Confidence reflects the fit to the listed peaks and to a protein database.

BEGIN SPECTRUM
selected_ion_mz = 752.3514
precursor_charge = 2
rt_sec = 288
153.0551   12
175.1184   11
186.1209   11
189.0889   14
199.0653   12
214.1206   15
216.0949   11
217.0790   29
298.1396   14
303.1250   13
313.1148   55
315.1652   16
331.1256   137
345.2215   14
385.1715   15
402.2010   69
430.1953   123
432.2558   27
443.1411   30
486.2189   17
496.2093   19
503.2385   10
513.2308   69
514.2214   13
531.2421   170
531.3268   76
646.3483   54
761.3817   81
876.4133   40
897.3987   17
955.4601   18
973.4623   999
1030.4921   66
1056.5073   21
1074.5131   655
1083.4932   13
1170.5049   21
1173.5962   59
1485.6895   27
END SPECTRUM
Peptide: DTNVTPDDDVSGIR - secure, 99%
Elemental formula: C60H98N18O27 | Theoretical neutral mass: 1502.6849 Da | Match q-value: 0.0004 | Neutral mass: 1502.688 Da | Order not fixed by the main ion series: D1-T2, G12-I13
Ions assigned: 175.12 y1+; 345.22 y3+; 432.26 y4+; 531.33 y5+; 646.35 y6+; 761.38 y7+; 876.41 y8+; 973.46 y9+; 1074.51 y10+; 1173.60 y11+; 217.08 b2+; 331.13 b3+; 430.20 b4+; 531.24 b5+; 955.46 y9-H2O+; 1056.51 y10-H2O+; 313.11 b3-H2O+; 513.23 b5-H2O+; 514.22 b5-NH3+; 189.09 a2+; 303.13 a3+; 402.20 a4+; 214.12 NV internal; 315.17 TNV internal; 443.14 PDDD internal

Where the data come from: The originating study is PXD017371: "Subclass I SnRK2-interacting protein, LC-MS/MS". The sample analysed here came from Arabidopsis thaliana. The enzyme used for digestion was trypsin. Instrument used: TripleTOF 5600.